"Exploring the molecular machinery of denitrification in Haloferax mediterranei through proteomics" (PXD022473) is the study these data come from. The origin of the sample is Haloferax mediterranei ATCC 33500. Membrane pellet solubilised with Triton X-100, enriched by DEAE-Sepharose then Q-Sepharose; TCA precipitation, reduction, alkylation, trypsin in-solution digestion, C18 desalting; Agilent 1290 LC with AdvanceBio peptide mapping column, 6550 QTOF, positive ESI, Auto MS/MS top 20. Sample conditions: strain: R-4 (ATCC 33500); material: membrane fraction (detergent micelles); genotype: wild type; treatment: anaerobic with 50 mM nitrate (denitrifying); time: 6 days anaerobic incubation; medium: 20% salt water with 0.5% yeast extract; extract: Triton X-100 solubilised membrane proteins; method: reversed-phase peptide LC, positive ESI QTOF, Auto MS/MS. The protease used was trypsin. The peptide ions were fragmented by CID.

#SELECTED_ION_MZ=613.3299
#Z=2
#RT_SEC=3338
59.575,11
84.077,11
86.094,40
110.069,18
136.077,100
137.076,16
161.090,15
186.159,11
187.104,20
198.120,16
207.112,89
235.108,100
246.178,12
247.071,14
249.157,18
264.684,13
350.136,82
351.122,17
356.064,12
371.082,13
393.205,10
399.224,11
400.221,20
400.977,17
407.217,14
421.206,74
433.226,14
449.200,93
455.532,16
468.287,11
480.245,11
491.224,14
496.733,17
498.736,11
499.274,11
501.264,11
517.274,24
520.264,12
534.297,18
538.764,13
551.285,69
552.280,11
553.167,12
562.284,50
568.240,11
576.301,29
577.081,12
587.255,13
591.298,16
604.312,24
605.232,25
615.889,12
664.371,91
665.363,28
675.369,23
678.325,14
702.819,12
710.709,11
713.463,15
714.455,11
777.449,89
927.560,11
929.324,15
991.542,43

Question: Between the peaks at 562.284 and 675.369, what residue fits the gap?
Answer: The residue mass of leucine or isoleucine (L/I) is 113.084, which matches the gap of 113.085.

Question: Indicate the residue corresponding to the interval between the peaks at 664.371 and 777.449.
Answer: The separation is 113.078, consistent with leucine or isoleucine (L/I) at residue mass 113.084.

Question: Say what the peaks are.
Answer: immonium L/I (86.09), immonium Y (136.08), a2 (207.11), b2 (235.11), y2 (246.18), b3 (350.14), internal-ADVI (399.22), a4 (421.21), b4 (449.20), y4 (480.25), y5 (551.29), b5 (562.28), prec-H2O(2+) (604.31), y6 (664.37), b6 (675.37), y7 (777.45), y9 (991.54)

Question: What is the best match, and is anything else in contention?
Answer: YADVILASM(ox)VK
Chance of being right: 0.99